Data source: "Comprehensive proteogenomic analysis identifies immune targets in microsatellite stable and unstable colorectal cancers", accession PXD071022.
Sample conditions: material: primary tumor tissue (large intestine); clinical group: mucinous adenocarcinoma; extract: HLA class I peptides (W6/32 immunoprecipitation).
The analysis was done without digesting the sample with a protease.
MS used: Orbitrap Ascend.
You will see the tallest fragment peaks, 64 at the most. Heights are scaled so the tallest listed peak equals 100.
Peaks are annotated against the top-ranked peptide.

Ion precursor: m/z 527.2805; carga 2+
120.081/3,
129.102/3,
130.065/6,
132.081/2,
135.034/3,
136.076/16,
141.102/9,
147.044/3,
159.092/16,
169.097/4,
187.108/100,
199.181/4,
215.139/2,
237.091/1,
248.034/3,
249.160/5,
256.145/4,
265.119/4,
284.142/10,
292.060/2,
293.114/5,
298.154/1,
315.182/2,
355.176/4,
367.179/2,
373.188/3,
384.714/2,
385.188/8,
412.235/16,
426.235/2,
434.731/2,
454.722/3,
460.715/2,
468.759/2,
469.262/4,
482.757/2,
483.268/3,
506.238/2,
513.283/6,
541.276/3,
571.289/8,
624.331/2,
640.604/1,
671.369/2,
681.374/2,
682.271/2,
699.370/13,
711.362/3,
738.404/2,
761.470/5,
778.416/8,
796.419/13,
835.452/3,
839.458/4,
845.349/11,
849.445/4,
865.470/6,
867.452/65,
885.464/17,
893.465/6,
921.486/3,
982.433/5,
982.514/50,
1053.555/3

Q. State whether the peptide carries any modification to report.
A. No, none to report.

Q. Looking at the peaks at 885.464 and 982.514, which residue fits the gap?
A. The spacing of 97.050 matches proline (P), whose residue mass is 97.053.

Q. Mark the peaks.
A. y2 = 187.108 | y3 = 373.188 | y5 = 571.289 | y7 = 885.464 | y8 = 982.514 | b2 = 169.097 | b3 = 355.176 | b4 = 483.268 | b6 = 681.374 | b7 = 867.452 | b8(2+) = 482.757 | b7-H2O = 849.445 | a2 = 141.102 | a7 = 839.458 | prec = 1053.555 | int PW-CO = 256.145 | int PW = 284.142 | int WK = 315.182 | int PTW-H2O = 367.179 | int PTW = 385.188 | int PWK = 412.235 | int WKPT = 513.283 | int PWKPTW = 796.419 | imm(W) = 159.092

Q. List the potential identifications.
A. APWKPTWPA (prob. 99%)

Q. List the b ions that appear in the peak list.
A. b2, b3, b4, b6, b7 and b8.

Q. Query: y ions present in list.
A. y2, y3, y5, y7 and y8.